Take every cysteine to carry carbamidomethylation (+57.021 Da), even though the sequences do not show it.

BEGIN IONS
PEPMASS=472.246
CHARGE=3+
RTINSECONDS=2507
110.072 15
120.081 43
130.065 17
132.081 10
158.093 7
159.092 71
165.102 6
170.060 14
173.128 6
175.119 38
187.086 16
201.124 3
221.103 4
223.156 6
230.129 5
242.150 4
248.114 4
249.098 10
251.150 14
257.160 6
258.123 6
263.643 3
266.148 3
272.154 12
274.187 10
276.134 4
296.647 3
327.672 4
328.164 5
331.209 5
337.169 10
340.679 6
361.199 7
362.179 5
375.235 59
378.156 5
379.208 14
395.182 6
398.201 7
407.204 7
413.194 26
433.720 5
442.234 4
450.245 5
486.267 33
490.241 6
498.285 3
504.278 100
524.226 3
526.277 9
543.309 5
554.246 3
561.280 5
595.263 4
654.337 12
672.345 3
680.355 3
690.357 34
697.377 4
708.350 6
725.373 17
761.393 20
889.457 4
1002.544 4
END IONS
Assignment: FQHLQAWETVR, probability 0.99
Modified residues: none; Formula: C65H95N19O17; Species: Homo sapiens; Residues whose order the peaks leave open: F1-Q2
Annotation: y1 at 175.119, y2 at 274.187, y3 at 375.235, y4 at 504.278, y5 at 690.357, y6 at 761.393, y7 at 889.457, y8 at 1002.544, b2 at 276.134, b3 at 413.194, b4 at 526.277, b4++ at 263.643, b5 at 654.337, b5++ at 327.672, b6 at 725.373, y1-NH3 at 158.093, y2-NH3 at 257.160, y4-H2O at 486.267, y5-H2O at 672.345, y5-NH3++ at 337.169, b2-H2O at 258.123, b3-H2O at 395.182, b6-NH3 at 708.350, a4 at 498.285, a6 at 697.377, internal TV-CO at 173.128, internal TV at 201.124, internal HL-CO at 223.156, internal LQ at 242.150, internal HL at 251.150, internal QHL at 379.208, internal HLQA at 450.245, immonium H at 110.072, immonium F at 120.081, immonium W at 159.092

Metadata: The biological material was derived from Homo sapiens. Proteolysis was carried out with trypsin. The spectra were recorded with HCD fragmentation.